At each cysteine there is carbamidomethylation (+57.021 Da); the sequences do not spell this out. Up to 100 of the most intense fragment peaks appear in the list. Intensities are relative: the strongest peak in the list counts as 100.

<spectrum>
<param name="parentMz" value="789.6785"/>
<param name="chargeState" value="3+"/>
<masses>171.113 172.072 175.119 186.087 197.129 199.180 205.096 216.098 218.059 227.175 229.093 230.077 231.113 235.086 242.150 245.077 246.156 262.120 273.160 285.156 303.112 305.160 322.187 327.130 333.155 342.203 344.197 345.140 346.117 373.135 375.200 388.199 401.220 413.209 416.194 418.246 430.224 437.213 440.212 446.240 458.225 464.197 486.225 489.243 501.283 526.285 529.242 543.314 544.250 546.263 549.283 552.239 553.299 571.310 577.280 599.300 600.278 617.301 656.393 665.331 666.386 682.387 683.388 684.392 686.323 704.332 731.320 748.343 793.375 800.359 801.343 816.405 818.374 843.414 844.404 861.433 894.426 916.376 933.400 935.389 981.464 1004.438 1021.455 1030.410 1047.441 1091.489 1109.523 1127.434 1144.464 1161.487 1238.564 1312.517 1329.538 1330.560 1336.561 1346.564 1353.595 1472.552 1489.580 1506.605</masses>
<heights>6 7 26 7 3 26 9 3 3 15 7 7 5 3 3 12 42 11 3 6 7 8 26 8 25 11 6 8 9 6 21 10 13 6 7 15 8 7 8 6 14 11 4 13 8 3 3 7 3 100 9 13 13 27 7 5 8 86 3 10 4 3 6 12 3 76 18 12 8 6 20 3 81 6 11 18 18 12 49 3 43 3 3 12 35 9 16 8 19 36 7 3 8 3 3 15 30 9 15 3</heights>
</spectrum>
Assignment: IGFGAMGNLCGQNNDNSAGNEAR
Reliability: confident, 99%
Other candidates: none
Elemental formula: C93H147N33O36S2
Calculated mass: 2366.0128 Da
Error: +0.4 ppm
Intensity explained: 64%
Organism: Nematostella vectensis
Precursor neutral mass: 2366.014 Da
Annotation:
171.113  b2
172.072  internal GN
175.119  y1
186.087  internal GQ
205.096  internal GF
216.098  internal SAG
218.059  internal CG
229.093  internal NN
230.077  internal ND
246.156  y2
262.120  internal GFG
285.156  internal GNL
303.112  internal MGN
333.155  internal GFGA
346.117  internal CGQ
375.200  b4
416.194  internal MGNL
418.246  a5
446.240  b5
489.243  y4
529.242  y5-NH3
546.263  y5
549.283  a6
577.280  b6
600.278  y6-NH3
617.301  y6
686.323  y7-H2O
704.332  y7
731.320  b8-NH3
748.343  b8
800.359  y8-H2O
801.343  y8-NH3
818.374  y8
843.414  b9-H2O
844.404  b9-NH3
861.433  b9
916.376  y9-NH3
933.400  y9
1004.438  b10-NH3
1021.455  b10
1030.410  y10-NH3
1047.441  y10
1144.464  y11-NH3
1161.487  y11
1329.538  y13-NH3
1346.564  y13
1489.580  y14-NH3
1506.605  y14

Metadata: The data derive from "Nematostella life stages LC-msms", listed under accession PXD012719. Sample source (organism): Nematostella vectensis. Digestion protease: trypsin. Spectra from Q Exactive. Processing: isotope clusters collapsed and converted to charge 1; other peaks left as measured.